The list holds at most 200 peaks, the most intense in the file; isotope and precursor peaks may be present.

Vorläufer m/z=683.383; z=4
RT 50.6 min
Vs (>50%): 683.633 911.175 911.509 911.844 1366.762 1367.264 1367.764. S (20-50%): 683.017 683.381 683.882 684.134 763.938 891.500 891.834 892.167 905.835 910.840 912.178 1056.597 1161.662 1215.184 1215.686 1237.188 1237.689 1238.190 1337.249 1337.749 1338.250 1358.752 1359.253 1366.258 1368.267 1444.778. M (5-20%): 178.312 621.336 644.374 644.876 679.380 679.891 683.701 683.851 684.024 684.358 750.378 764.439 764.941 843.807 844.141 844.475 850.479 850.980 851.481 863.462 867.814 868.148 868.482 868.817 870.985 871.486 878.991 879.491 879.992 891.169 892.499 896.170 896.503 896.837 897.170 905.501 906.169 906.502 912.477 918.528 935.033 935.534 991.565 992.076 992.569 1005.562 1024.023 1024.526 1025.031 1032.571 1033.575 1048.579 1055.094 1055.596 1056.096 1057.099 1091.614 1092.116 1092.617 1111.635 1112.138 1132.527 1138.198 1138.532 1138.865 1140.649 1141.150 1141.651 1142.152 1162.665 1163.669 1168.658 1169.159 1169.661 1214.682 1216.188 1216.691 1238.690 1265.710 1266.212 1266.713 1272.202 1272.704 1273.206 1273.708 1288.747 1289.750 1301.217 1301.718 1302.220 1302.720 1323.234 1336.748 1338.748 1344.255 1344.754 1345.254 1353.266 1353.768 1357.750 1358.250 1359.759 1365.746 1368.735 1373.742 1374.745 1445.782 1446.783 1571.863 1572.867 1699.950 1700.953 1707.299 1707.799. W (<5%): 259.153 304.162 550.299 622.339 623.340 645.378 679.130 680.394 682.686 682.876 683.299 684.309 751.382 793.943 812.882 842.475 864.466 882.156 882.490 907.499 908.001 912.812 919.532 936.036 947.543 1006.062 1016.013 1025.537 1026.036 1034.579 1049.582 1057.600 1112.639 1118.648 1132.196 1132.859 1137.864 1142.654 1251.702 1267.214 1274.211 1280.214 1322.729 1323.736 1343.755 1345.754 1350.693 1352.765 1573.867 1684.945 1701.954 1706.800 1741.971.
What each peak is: 911.509 (precursor+++ iso2), 911.175 (precursor+++ iso1), 911.844 (precursor+++ iso3), 683.633 (precursor++++ iso1), 683.882 (precursor++++ iso2), 683.381 (precursor++++), 910.840 (precursor+++), 1237.689 (c24++ iso1), 1161.662 (c11), 684.134 (precursor++++ iso3), 1237.188 (c24++), 1215.686 (z24++ iso2), 1238.190 (c24++ iso2), 1444.778 (c14), 1215.184 (z24++ iso1), 1056.597 (z21++ iso1), 1056.096 (z21++), 991.565 (c9), 850.479 (y17++), 868.148 (c26+++ iso1), 1162.665 (c11 iso1), 850.980 (y17++ iso1), 1273.206 (c25++ iso1), 1032.571 (z11), 1445.782 (c14 iso1), 1272.704 (c25++), 844.141 (z25+++ iso1), 1301.718 (c26++ iso1), 868.482 (c26+++ iso2), 1057.099 (z21++ iso2), 1302.220 (c26++ iso2), 843.807 (z25+++), 1216.188 (z24++ iso3), 867.814 (c26+++), 844.475 (z25+++ iso2), 1169.159 (c23++ iso1), 1301.217 (c26++), 1273.708 (c25++ iso2), 1033.575 (z11+H), 644.374 (z13++), 621.336 (c6), 992.569 (c9 iso1), 935.033 (z19++), 1571.863 (z16+H), 1288.747 (z13+H), 1214.682 (z24++), 1092.116 (z22++ iso1), 1700.953 (y17 iso1), 644.876 (z13++ iso1), 1141.651 (z23++ iso1), 750.378 (c7), 879.491 (y18++ iso1), 1572.867 (z16+H iso1), 1055.596 (c20++ iso1), 935.534 (z19++ iso1), 1169.661 (c23++ iso2), 870.985 (z18++), 1238.690 (c24++ iso3), 1092.617 (z22++ iso2), 871.486 (z18++ iso1), 1141.150 (z23++), 1168.658 (c23++), 1142.152 (z23++ iso2), 878.991 (y18++), 851.481 (y17++ iso2), 1091.614 (z22++), 868.817 (c26+++ iso3), 1699.950 (y17), 1373.742 (c13), 1289.750 (z13+H iso1), 1112.138 (c21++ iso1), 1055.094 (c20++), 918.528 (z10), 863.462 (c8), 679.891 (z14++), 1111.635 (c21++), 1302.720 (c26++ iso3), 1163.669 (c11 iso2), 679.380 (precursor-NH3++++ iso1), 1446.783 (c14 iso2), 1374.745 (c13 iso1), 879.992 (y18++ iso2), 1005.562 (c19++), 1140.649 (y23-NH3++), 1142.654 (z23++ iso3), 550.299 (c5), 680.394 (z14++ iso1), 304.162 (c3), 936.036 (z19++ iso2), 842.475 (z17++), 623.340 (z7), 1006.062 (c19++ iso1), 1741.971 (z18+H), 679.130 (precursor-NH3++++), 1274.211 (c25++ iso3), 919.532 (z10+H), 622.339 (c6 iso1), 1034.579 (z11+H iso1), 1573.867 (z16+H iso2), 1701.954 (y17 iso2), 1684.945 (z17+H), 645.378 (z13++ iso2), 259.153 (z3), 1057.600 (z21++ iso3), 1112.639 (c21++ iso2), 864.466 (c8 iso1), 793.943 (y16++), 751.382 (c7 iso1)
Rank 1: ANTFVAELKGLDPARVNVPVIGGHAGK
Confidence in the match: 99%
Not ruled out: none
PTMs: none
Molecular formula: C122H200N36O35
Monoisotopic mass: 2729.4977 Da
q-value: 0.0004
Protein's organism: Homo sapiens
Precursor neutral mass: 2729.503 Da
Order not fixed by the main ion series: A1-N2, D12-P13, R15-V16, V18-P19

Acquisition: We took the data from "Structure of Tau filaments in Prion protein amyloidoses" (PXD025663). Organism: Homo sapiens. Sample conditions: material: frontal cortex; clinical group: Alzheimer disease; extract: sarkosyl-insoluble Tau fraction. Protease used: trypsin. Instrument: Orbitrap Fusion Lumos, EThcD.